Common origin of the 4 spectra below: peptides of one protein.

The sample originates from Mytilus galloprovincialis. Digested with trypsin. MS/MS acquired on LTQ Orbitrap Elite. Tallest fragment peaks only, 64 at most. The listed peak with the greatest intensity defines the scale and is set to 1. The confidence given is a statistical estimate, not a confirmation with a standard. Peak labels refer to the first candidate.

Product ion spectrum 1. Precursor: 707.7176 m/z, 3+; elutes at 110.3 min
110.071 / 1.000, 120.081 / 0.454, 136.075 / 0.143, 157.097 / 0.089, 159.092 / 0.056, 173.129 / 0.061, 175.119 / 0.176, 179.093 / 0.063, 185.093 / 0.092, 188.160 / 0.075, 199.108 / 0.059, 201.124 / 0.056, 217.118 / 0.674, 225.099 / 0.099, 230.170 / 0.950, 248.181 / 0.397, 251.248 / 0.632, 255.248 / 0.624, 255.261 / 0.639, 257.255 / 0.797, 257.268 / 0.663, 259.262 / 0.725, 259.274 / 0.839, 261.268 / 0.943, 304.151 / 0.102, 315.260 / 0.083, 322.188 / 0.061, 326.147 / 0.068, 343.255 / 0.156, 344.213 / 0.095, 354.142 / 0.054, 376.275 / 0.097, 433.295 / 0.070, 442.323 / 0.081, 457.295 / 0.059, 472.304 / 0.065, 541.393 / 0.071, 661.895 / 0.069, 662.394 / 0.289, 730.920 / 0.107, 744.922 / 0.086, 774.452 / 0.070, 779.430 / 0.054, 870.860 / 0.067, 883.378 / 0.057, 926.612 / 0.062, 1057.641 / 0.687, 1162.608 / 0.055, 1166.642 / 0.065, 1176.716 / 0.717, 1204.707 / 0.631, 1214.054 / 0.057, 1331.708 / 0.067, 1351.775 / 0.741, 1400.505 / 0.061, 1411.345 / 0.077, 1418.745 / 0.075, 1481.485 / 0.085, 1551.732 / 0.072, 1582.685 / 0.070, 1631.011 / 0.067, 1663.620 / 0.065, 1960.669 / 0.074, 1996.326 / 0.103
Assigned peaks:
| m/z | ion |
|---|---|
| 217.12 | y2 |
| 304.15 | y3 |
| 344.21 | b1 |
| 457.30 | b2 |
| 472.30 | b4^2+ |
| 1057.64 | b5 |
| 1204.71 | b6 |
| 1351.78 | b7 |
| 744.92 | b8^2+ |
| 199.11 | y2-18 |
| 779.43 | b9-18^2+ |
| 1176.72 | a6 |
| 354.14 | int. HSE |
| 110.07 | immonium H |
| 120.08 | immonium F |
| 230.17 | intact tag |
Candidate: (+229.16)-NLK(+229.16)ENFFHSEISPT (99%)

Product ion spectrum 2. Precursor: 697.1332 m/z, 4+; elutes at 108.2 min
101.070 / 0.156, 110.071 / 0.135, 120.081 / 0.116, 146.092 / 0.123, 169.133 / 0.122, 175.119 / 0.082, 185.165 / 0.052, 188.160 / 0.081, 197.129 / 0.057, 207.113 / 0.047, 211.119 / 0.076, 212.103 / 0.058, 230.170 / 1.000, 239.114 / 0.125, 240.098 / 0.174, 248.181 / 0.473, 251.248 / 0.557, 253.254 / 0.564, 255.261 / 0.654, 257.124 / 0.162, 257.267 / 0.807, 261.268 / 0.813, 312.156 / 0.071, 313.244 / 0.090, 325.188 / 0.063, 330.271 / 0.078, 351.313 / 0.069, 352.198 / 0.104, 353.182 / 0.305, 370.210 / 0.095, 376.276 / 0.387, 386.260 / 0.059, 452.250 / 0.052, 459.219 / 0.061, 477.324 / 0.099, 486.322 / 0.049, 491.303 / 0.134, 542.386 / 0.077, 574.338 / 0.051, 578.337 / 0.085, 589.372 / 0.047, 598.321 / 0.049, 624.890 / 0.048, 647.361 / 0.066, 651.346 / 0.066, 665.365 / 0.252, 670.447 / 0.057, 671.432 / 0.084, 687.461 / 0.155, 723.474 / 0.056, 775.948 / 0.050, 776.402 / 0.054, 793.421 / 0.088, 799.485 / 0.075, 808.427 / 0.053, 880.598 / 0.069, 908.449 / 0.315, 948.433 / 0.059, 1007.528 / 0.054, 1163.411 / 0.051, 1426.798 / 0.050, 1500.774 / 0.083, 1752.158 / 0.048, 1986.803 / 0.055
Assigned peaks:
| m/z | ion |
|---|---|
| 376.28 | y1 |
| 491.30 | y2 |
| 578.34 | y3 |
| 665.37 | y4 |
| 793.42 | y5 |
| 908.45 | y6 |
| 1007.53 | y7 |
| 257.12 | b2 |
| 370.21 | b3 |
| 598.32 | b5 |
| 647.36 | y4-18 |
| 776.40 | y5-17 |
| 1500.77 | y12-18 |
| 239.11 | b2-18 |
| 240.10 | b2-17 |
| 352.20 | b3-18 |
| 353.18 | b3-17 |
| 452.25 | b4-17 |
| 651.35 | b6-18 |
| 775.95 | b12-17^2+ |
| 101.07 | a1 |
| 312.16 | int. PVD |
| 542.39 | int. AIK(+229.16) |
| 670.45 | int. AIK(+229.16)Q |
| 671.43 | int. EAIK(+229.16) |
| 230.17 | intact tag |
Candidate: QQIVEAIK(+229.16)QATQNPVDQSSDK(+229.16) (99%)

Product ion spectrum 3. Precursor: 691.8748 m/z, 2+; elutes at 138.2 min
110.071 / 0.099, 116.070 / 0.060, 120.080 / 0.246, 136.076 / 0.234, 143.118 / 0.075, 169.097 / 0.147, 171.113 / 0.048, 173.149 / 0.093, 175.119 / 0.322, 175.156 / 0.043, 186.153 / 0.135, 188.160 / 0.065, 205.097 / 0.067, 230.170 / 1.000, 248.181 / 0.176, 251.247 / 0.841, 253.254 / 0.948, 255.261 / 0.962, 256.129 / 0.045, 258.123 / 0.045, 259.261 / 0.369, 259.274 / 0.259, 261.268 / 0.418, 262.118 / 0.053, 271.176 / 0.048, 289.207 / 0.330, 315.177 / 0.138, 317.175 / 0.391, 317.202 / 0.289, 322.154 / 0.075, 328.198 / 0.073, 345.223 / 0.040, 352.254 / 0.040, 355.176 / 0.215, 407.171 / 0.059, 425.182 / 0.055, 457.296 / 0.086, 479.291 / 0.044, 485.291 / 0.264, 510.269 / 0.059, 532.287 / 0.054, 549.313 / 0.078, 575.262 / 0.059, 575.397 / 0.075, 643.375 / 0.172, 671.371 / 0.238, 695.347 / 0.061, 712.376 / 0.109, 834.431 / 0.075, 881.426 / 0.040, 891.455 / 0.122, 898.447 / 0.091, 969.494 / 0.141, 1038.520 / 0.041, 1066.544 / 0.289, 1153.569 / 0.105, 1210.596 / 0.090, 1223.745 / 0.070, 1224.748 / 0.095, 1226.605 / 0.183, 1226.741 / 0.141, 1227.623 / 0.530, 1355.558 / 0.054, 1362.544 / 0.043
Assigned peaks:
| m/z | ion |
|---|---|
| 175.12 | y1 |
| 345.22 | y3 |
| 549.31 | y5 |
| 712.38 | y6 |
| 898.45 | y7 |
| 969.49 | y8 |
| 1066.54 | y9 |
| 317.20 | b1 |
| 485.29 | b3 |
| 671.37 | b4 |
| 834.43 | b5 |
| 891.46 | b6 |
| 1038.52 | b7 |
| 271.18 | y2-17 |
| 328.20 | y3-17 |
| 532.29 | y5-17 |
| 695.35 | y6-17 |
| 881.43 | y7-17 |
| 289.21 | a1 |
| 457.30 | a3 |
| 643.38 | a4 |
| 262.12 | int. GFG |
| 355.18 | int. PAW |
| 407.17 | int. WYG |
| 425.18 | int. YGFG |
| 575.26 | int. PAWYG |
| 120.08 | immonium F |
| 136.08 | immonium Y |
| 230.17 | intact tag |
Candidate: (+229.16)-SPAWYGFGLR (99%)

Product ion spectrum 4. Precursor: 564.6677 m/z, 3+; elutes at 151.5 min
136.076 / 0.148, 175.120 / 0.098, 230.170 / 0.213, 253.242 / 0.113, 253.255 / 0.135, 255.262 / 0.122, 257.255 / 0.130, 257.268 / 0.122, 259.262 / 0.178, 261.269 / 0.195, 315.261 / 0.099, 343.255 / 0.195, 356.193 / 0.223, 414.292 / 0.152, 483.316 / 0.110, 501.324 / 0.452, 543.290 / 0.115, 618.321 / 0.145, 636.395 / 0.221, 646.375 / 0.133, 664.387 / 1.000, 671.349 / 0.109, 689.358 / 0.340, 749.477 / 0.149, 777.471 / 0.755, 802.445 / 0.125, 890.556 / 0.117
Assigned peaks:
| m/z | ion |
|---|---|
| 175.12 | y1 |
| 618.32 | y6 |
| 689.36 | y7 |
| 802.45 | y8 |
| 343.26 | b1 |
| 414.29 | b2 |
| 501.32 | b3 |
| 664.39 | b4 |
| 777.47 | b5 |
| 890.56 | b6 |
| 356.19 | y3-17 |
| 543.29 | y5-18 |
| 671.35 | y7-18 |
| 483.32 | b3-18 |
| 646.38 | b4-18 |
| 315.26 | a1 |
| 636.40 | a4 |
| 749.48 | a5 |
| 136.08 | immonium Y |
| 230.17 | intact tag |
Candidate: (+229.16)-IASYLLIAGTSPTR (99%)

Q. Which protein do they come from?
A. Vitellogenin (MGAL_10B083961, A0A8B6F3S5).